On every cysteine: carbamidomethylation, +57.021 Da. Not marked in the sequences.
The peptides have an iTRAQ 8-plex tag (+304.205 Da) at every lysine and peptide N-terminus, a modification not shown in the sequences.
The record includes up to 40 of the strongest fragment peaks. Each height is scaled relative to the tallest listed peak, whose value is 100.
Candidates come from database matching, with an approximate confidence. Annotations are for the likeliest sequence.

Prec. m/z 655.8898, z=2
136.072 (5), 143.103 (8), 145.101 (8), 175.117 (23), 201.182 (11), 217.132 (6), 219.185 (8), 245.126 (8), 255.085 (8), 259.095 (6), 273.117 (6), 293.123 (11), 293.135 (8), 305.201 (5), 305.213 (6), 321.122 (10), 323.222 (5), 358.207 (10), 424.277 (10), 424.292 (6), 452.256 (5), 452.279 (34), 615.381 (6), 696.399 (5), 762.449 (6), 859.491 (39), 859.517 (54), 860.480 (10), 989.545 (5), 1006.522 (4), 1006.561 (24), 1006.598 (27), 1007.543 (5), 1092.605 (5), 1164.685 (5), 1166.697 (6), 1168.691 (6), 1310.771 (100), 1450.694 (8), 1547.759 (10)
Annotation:
ion	m/z
prec	1310.771
y7	859.491
b1	452.279
y1	175.117
y5	615.381
whole tag	305.213
a1	424.292
y2-17	273.117
y6	762.449
b3	696.399
Best match: FPFLLVDR
ID confidence: very high
Competing matches: none
Molecular formula: C57[13C]7H99N14[15N]O14
Theoretical neutral mass: 1309.7701 Da
Explained intensity: 43%
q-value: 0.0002
Measured neutral mass: 1309.765 Da
Order not fixed by the main ion series: L4-D7

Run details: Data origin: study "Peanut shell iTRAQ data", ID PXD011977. Sampled organism(s): Arachis hypogaea. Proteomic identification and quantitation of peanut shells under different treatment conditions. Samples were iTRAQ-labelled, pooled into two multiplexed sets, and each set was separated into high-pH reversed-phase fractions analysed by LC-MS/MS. The sample: run type: fraction series; material: shell; extract: high-pH reversed-phase peptide fraction; itraq channels: mixed treatment conditions. Proteins were cut into peptides with trypsin. MS used: TripleTOF 5600.